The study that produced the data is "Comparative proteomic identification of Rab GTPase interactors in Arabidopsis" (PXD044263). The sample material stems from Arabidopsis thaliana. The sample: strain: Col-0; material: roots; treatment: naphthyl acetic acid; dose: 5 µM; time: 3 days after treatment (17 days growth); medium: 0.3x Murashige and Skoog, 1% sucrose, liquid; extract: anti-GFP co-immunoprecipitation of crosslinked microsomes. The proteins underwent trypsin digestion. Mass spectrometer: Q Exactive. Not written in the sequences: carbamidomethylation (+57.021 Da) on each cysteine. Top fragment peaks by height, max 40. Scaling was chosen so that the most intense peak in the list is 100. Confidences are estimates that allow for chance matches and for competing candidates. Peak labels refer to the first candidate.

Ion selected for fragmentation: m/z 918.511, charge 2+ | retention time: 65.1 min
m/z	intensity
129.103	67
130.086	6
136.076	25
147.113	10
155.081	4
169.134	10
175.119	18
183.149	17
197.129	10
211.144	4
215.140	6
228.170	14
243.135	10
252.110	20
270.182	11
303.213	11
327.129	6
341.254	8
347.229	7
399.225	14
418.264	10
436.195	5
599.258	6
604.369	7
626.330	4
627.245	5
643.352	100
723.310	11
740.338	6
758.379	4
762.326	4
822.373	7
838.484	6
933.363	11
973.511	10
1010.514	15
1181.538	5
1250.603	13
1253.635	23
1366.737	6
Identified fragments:
- y1+ +K, 147.11
- y3+ +SL, 347.23
- y4+ +A, 418.26
- y6+ +SV, 604.37
- y10+, 1010.51
- y13+ +GSV, 1253.64
- y14+ +I, 1366.74
- b2+ +VK, 228.17
- b3+ +I, 341.25
- y1-H2O+, 129.10
- y1-NH3+, 130.09
- b2-NH3+, 211.14
Top candidate: VKIEIGSVGDSFSVASLK
Confidence in the match: almost certain
Modified residues: none | Monoisotopic mass: 1835.0040 Da | Intensity explained: 33% | Bond coverage: 9 of 17 | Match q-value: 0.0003 | From protein: Probable aquaporin TIP2-2 (TIP2-2, Q41975) | Position in protein: 2-19 | Protein's organism: Arabidopsis thaliana | Neutral mass: 1835.007 Da